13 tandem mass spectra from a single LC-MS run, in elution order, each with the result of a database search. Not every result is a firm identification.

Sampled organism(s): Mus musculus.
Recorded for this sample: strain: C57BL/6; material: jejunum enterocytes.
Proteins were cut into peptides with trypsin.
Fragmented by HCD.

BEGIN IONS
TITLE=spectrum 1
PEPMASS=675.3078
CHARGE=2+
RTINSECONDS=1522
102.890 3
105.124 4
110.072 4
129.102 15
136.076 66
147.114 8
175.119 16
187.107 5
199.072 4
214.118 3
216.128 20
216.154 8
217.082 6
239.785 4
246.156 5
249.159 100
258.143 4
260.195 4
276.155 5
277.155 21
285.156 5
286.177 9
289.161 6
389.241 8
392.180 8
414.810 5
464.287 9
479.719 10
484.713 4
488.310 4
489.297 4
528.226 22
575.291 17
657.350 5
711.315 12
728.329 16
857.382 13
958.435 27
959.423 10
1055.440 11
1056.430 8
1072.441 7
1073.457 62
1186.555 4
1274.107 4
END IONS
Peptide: YIDTEH[Oxidation]GGSQAR
Estimated probability: 0.75
Ion assignments: H immonium = 110.072, Y immonium = 136.076, y1 = 175.119, internal-DT-H2O = 199.072, internal-DT = 217.082, y2 = 246.156, a2 = 249.159, b2 = 277.155, b3 = 392.180, y9++ = 479.719, y10-H2O++ = 528.226, y6 = 575.291, y7-NH3 = 711.315, y8 = 857.382, y9 = 958.435, y10-H2O = 1055.440, y10-NH3 = 1056.430, y10 = 1073.457, y11 = 1186.555

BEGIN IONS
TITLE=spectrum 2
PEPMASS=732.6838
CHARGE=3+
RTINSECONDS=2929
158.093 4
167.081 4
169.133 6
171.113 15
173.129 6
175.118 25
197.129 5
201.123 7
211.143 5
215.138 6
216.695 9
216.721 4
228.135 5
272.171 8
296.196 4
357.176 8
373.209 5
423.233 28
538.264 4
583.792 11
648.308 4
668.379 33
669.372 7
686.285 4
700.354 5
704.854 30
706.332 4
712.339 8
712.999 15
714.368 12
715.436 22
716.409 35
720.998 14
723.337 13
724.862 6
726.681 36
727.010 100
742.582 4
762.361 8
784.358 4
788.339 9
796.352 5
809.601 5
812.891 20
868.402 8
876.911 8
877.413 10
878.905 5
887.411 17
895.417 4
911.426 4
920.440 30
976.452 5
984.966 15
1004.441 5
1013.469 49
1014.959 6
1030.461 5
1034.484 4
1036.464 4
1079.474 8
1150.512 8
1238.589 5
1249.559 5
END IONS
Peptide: [Acetyl]-KGESQTDIEITREEDFTR
Estimated probability: 0.90
PTMs: acetylation on the N-terminus | Elemental formula: C91H146N26O37 | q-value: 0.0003 | Taxon: Mus musculus | Stretches of unproven order: I10-R12, F16-T17
Ion assignments: y1-NH3 = 158.093, b1 = 171.113, y1 = 175.118, internal-IT-H2O = 197.129, internal-IT = 215.138, b2 = 228.135, b3 = 357.176, y3 = 423.233, y4 = 538.264, y9++ = 583.792, y10++ = 648.308, y11++ = 704.854, prec-H2O+++ = 726.681, prec-NH3+++ = 727.010, y12++ = 762.361, b7 = 788.339, y6 = 796.352, y13++ = 812.891, y14-NH3++ = 868.402, y14++ = 876.911, y14++ iso1 = 877.413, b15-NH3++ = 878.905, b15++ = 887.411, y15-H2O++ = 911.426, y15++ = 920.440, y16-NH3++ = 976.452, y16++ = 984.966, y17++ = 1013.469, b9 = 1030.461, y8-NH3 = 1036.464

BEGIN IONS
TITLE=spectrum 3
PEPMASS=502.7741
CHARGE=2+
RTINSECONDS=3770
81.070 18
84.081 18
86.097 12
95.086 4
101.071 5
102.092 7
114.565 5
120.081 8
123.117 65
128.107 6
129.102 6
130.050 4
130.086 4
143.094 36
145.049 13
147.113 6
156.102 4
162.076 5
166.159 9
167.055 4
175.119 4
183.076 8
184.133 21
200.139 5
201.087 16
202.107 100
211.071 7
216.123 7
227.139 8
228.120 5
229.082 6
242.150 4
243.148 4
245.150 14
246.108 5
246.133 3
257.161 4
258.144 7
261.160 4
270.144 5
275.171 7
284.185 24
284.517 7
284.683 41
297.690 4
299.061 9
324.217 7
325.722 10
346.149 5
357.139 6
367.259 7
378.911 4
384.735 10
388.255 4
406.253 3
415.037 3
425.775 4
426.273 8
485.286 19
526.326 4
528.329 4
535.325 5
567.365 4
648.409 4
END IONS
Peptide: [Acetyl]-DAQLFIQK
Estimated probability: 0.35
Ion assignments: K-NH3 immonium = 84.081, L/I immonium = 86.097, Q immonium = 101.071, F immonium = 120.081, y1-H2O = 129.102, a1 = 130.050, y1-NH3 = 130.086, y1 = 147.113, a2 = 201.087, b2-H2O = 211.071, b2 = 229.082, y2-H2O = 257.161, y2-NH3 = 258.144, y2 = 275.171, b3 = 357.139, y3 = 388.255, y4 = 535.325, y5 = 648.409

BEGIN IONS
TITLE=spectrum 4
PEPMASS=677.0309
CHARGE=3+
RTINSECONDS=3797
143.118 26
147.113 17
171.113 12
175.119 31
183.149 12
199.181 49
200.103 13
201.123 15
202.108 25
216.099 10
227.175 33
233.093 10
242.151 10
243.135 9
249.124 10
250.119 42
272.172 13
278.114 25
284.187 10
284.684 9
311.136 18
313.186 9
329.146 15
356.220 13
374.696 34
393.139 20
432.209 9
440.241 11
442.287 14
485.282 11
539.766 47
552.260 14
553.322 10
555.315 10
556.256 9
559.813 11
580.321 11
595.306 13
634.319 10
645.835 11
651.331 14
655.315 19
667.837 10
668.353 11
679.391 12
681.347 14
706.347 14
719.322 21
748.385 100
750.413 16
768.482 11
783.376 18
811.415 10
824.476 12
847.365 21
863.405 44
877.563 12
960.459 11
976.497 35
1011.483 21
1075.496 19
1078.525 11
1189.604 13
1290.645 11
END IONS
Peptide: LLEAQIATGGVIDPVH[Oxidation]SHR
Estimated probability: 0.35
Close rivals: LLEAQIATGGVIDPVHSH[Oxidation]R 0.35
Ion assignments under the best match: y1 = 175.119, a2 = 199.181, internal-TGG = 216.099, b2 = 227.175, internal-EAQ-H2O = 311.136, internal-AQI = 313.186, internal-EAQ = 329.146, b3 = 356.220, y6++ = 374.696, y7++ = 432.209, y4 = 552.260, b5 = 555.315, y11++ = 595.306, y12++ = 645.835, y5 = 651.331, y13++ = 681.347, y6 = 748.385, y7 = 863.405, y8 = 976.497, y11 = 1189.604, y12 = 1290.645

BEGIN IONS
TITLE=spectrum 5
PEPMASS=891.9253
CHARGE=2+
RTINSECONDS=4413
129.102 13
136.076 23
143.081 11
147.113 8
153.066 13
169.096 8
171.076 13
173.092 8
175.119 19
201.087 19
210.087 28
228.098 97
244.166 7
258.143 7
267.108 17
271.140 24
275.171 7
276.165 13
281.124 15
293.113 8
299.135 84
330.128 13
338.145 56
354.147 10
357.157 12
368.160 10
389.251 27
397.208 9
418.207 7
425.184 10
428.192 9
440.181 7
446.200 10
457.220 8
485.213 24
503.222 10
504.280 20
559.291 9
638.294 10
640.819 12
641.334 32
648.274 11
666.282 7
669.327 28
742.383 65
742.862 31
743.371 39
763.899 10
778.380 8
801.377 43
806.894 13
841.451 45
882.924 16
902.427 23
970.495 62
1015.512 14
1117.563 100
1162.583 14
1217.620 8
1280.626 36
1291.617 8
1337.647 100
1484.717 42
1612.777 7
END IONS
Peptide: [Acetyl]-GAGAFGYFEVTHDITR
Estimated probability: 0.60
Ion assignments: Y immonium = 136.076, a2 = 143.081, b2-H2O = 153.066, b2 = 171.076, y1 = 175.119, b3-H2O = 210.087, b3 = 228.098, a4 = 271.140, y2 = 276.165, b4-H2O = 281.124, b4 = 299.135, internal-FGY = 368.160, y3 = 389.251, a5 = 418.207, b5-H2O = 428.192, internal-YFE = 440.181, b5 = 446.200, b6-H2O = 485.213, b6 = 503.222, y4 = 504.280, y9++ = 559.291, a7 = 638.294, y10++ = 640.819, y5 = 641.334, b7-H2O = 648.274, b7 = 666.282, y11++ = 669.327, y6 = 742.383, y12++ = 742.862, y12++ iso1 = 743.371, y13++ = 778.380, y14++ = 806.894, y7 = 841.451, prec-H2O++ = 882.924, y8 = 970.495, y9 = 1117.563, y10 = 1280.626, y11 = 1337.647, y12 = 1484.717, y14 = 1612.777

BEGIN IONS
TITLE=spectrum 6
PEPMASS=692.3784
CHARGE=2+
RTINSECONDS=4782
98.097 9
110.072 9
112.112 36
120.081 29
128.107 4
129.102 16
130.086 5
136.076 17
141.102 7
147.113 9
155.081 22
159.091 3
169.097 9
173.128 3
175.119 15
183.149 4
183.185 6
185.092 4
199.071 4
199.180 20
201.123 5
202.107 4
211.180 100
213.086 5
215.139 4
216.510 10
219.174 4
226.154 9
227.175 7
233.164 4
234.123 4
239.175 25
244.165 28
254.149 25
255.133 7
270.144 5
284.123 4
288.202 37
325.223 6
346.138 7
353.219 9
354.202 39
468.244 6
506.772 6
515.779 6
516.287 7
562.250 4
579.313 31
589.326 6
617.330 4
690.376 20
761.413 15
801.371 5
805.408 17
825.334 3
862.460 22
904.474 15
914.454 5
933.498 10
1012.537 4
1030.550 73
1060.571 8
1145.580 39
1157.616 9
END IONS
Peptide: [Delta:H(2)C(2)]-VIDPATATSVDLR
Estimated probability: 0.80
Ion assignments: a1 = 98.097, internal-PA-CO = 141.102, internal-PA = 169.097, y1 = 175.119, internal-DP-CO = 185.092, a2 = 211.180, internal-DP = 213.086, b2 = 239.175, internal-PAT = 270.144, internal-DPA = 284.123, y2 = 288.202, b3 = 354.202, y10-H2O++ = 506.772, y10++ = 515.779, y5 = 589.326, y6 = 690.376, y7 = 761.413, y8 = 862.460, y9 = 933.498, y10-H2O = 1012.537, y10 = 1030.550, y11 = 1145.580

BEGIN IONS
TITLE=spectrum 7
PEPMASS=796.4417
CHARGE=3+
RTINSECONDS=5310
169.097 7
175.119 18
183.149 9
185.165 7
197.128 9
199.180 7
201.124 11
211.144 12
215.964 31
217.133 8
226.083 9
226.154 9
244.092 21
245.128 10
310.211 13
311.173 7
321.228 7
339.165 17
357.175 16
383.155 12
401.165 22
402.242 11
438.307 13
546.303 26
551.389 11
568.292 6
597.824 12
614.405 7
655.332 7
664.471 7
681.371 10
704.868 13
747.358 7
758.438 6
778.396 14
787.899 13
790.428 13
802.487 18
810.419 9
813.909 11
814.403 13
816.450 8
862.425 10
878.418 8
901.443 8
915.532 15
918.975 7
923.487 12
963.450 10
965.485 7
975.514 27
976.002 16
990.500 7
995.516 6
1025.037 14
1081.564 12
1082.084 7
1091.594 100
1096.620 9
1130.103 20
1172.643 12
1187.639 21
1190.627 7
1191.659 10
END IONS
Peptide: KPLVIIAEDVDGEALSTLVLNR with a sodium ion in place of a proton (+21.982 Da) (unlocalised)
Estimated probability: 0.90
Taxon: Mus musculus
Ion assignments: y1 = 175.119, b4-NH3++ = 211.144, b2 = 226.154, internal-PLV = 310.211, b3-H2O = 321.228, y3 = 402.242, b4 = 438.307, b5 = 551.389, y5 = 614.405, y12++ = 655.332, b6 = 664.471, y13++ = 704.868, prec-H2O+++ = 790.428, y7 = 802.487, y16++ = 862.425, y17++ = 918.975, y18++ = 975.514, y19++ = 1025.037, y21++ = 1130.103, y11 = 1172.643

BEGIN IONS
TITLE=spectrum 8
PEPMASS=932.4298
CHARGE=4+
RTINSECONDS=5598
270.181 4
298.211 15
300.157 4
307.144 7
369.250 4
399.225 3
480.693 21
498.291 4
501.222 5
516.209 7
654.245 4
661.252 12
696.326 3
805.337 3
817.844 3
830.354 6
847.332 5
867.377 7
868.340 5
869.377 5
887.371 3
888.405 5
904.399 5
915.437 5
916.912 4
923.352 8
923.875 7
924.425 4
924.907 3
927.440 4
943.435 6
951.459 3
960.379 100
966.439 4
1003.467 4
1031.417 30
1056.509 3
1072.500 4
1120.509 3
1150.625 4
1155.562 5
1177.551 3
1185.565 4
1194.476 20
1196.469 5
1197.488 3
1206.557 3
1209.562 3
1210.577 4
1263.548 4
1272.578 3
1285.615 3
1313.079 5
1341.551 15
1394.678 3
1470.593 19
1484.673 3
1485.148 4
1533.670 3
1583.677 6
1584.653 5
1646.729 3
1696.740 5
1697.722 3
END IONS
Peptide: VVVAENFDDIVNEEDKDVLIEFYAP[Oxidation]WC[Carbamidomethyl]GHC[Carbamidomethyl]K
Estimated probability: 0.55
Close rivals: VVVAENFDDIVNEEDKDVLIEFYAPW[Oxidation]C[Carbamidomethyl]GHC[Carbamidomethyl]K 0.35
Taxon: Mus musculus
Ion assignments under the best match: internal-VVA = 270.181, b3 = 298.211, internal-VAE = 300.157, y2 = 307.144, b4 = 369.250, internal-VVAE = 399.225, y7++ = 480.693, b5 = 498.291, y4 = 501.222, y8++ = 516.209, internal-P[Oxidation]WC[Carbamidomethyl]GH = 654.245, y5 = 661.252, y6 = 847.332, y7 = 960.379, b17++ = 966.439, y8 = 1031.417, y9 = 1194.476, y20++ = 1263.548, y21++ = 1313.079, y10 = 1341.551, y11 = 1470.593, y24++ = 1484.673, y12 = 1583.677, y13 = 1696.740

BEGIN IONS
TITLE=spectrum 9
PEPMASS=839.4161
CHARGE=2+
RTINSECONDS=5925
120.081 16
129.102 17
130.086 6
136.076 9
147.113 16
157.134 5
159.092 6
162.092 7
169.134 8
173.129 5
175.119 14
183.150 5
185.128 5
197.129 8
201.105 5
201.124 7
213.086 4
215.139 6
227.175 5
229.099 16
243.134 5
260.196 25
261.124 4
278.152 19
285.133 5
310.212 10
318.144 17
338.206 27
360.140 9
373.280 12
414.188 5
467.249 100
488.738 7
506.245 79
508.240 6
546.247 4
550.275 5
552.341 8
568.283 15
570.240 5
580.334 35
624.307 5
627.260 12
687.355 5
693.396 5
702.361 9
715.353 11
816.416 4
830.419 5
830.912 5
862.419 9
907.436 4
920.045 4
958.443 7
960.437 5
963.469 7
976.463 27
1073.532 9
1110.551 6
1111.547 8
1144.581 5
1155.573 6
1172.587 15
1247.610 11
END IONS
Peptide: [Acetyl]-FAGLHFFNPVPMMK
Estimated probability: 0.75
Ion assignments: F immonium = 120.081, y1-H2O = 129.102, y1-NH3 = 130.086, y1 = 147.113, a1 = 162.092, internal-PV-CO = 169.134, internal-PV = 197.129, internal-PM-CO = 201.105, internal-PM = 229.099, b2 = 261.124, y2 = 278.152, internal-HF = 285.133, b3 = 318.144, internal-PMM = 360.140, b8++ = 488.738, y4 = 506.245, internal-HFFN = 546.247, b5-H2O = 550.275, b5 = 568.283, y10++ = 624.307, y6 = 702.361, b6 = 715.353, y7 = 816.416, prec-H2O++ = 830.419, prec-NH3++ = 830.912, b7 = 862.419, b8-H2O = 958.443, y8 = 963.469, b8 = 976.463, b9 = 1073.532, y9 = 1110.551, y9 iso1 = 1111.547, b10-NH3 = 1155.573, b10 = 1172.587, y10 = 1247.610

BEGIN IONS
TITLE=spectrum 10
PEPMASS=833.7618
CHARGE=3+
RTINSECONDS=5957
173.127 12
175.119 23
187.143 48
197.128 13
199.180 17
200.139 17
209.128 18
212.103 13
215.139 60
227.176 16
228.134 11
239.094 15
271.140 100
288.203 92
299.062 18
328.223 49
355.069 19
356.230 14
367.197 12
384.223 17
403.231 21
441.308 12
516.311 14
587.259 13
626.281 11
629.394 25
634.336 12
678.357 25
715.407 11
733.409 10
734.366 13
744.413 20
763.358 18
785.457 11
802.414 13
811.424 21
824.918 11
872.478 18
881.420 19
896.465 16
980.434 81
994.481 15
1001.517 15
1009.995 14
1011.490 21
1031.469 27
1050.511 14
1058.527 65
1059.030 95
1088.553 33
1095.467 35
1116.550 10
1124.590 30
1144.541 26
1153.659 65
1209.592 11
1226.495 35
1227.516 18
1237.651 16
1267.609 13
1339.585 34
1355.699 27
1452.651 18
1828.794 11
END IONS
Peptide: GVNLPNAEVDLPGLSEQDLLDLR, carrying a sodium ion in place of a proton (+21.982 Da) at an undetermined site
Estimated probability: 0.90
Taxon: Mus musculus
Ion assignments: y1 = 175.119, b3 = 271.140, y2 = 288.203, a4 = 356.230, b4-NH3 = 367.197, b4 = 384.223, y3 = 403.231, y4 = 516.311, y5 = 629.394, y12++ = 678.357, y6 = 744.413, y7 = 872.478, y8 = 1001.517, y18++ = 1009.995, b10 = 1031.469, y19++ = 1058.527, y19++ iso1 = 1059.030, y9 = 1088.553, b11 = 1144.541, y12 = 1355.699

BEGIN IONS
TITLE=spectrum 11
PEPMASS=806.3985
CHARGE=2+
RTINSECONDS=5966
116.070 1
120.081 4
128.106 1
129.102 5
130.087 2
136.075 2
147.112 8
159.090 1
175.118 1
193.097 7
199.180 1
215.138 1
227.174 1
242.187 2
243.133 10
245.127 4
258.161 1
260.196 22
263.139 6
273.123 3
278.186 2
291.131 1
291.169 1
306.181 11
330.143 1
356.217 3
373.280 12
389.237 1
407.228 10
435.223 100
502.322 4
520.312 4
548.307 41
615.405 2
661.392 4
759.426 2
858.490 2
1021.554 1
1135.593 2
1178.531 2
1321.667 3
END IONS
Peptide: [Acetyl]-TFGENYVQELLEK
Estimated probability: 0.65
Close rivals: [Acetyl]-TFGENYVQELELK 0.10
Ion assignments under the best match: a1 = 116.070, F immonium = 120.081, y1-H2O = 129.102, y1-NH3 = 130.087, Y immonium = 136.075, y1 = 147.112, a2 = 263.139, b2-H2O = 273.123, b2 = 291.131, b3-H2O = 330.143, y3 = 389.237, y4 = 502.322, y6 = 759.426, y7 = 858.490, y8 = 1021.554, y9 = 1135.593, y11 = 1321.667

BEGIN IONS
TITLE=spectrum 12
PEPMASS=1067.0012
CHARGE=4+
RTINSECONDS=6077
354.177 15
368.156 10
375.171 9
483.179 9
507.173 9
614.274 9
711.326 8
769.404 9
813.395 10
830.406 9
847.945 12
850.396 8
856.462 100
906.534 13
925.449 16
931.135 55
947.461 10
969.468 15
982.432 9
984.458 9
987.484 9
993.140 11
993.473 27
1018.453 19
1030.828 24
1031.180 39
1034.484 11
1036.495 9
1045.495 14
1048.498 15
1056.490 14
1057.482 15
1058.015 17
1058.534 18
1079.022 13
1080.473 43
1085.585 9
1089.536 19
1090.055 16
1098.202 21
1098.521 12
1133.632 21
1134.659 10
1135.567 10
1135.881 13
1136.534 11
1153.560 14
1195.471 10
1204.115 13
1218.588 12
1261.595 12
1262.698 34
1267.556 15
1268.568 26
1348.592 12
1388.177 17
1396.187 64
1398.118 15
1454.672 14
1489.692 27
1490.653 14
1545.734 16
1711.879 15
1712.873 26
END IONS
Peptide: GYFDEDMNSILADPGDDTKGFFDPNTHENLTYLQLLR as its M+3 isotope
Estimated probability: 0.90
PTMs: none | Elemental formula: C189H277N47O64S | Taxon: Mus musculus | Stretches of unproven order: G1-F3, E5-M7, N8-I10, P14-D17, G20-F21, F22-D23, P24-H27, E28-L30, T31-R37
Ion assignments: b3 = 368.156, b4 = 483.179, internal-PGDDTK = 614.274, y19+++ = 769.404, y14-NH3++ = 847.945, y14++ = 856.462, y7 = 906.534, y24+++ = 931.135, y25+++ = 969.468, y16++ = 987.484, y26+++ = 993.140, y26+++ iso1 = 993.473, y27+++ = 1030.828, y18++ = 1089.536, y30+++ = 1135.567, y20++ = 1204.115, y10 = 1262.698, y24++ = 1396.187, y27++ = 1545.734, y14 = 1711.879, y14 iso1 = 1712.873

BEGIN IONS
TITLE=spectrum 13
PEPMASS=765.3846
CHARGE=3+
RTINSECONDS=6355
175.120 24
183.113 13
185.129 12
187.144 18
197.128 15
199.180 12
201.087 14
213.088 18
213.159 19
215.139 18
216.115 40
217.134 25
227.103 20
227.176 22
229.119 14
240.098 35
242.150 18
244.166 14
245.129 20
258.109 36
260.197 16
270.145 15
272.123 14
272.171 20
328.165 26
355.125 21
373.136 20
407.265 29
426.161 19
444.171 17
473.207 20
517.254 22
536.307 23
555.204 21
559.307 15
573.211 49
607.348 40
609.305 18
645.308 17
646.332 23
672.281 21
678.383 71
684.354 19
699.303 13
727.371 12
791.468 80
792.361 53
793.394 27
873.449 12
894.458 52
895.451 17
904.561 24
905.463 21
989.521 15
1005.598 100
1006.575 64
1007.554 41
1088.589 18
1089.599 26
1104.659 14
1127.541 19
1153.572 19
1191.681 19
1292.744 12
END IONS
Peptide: [Acetyl]-SQDAEVGDGTTSVTLLAAEFLK
Estimated probability: 0.85
PTMs: acetylation on the N-terminus | Elemental formula: C99H160N24O38 | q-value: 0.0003 | Taxon: Mus musculus | Stretches of unproven order: S1-Q2, G7-T10, L21-K22
Ion assignments: internal-LA = 185.129, internal-TL-CO = 187.144, internal-TL-H2O = 197.128, internal-LL-CO = 199.180, internal-AE = 201.087, internal-TL = 215.139, internal-LL = 227.176, internal-EV = 229.119, b2-H2O = 240.098, b2 = 258.109, y2 = 260.197, internal-VGD = 272.123, b3-H2O = 355.125, b3 = 373.136, y3 = 407.265, b4-H2O = 426.161, b4 = 444.171, y4 = 536.307, b5-H2O = 555.204, b5 = 573.211, y5 = 607.348, b6 = 672.281, y6 = 678.383, y7 = 791.468, y8 = 904.561, y9 = 1005.598, y10 = 1104.659, y11 = 1191.681, y12 = 1292.744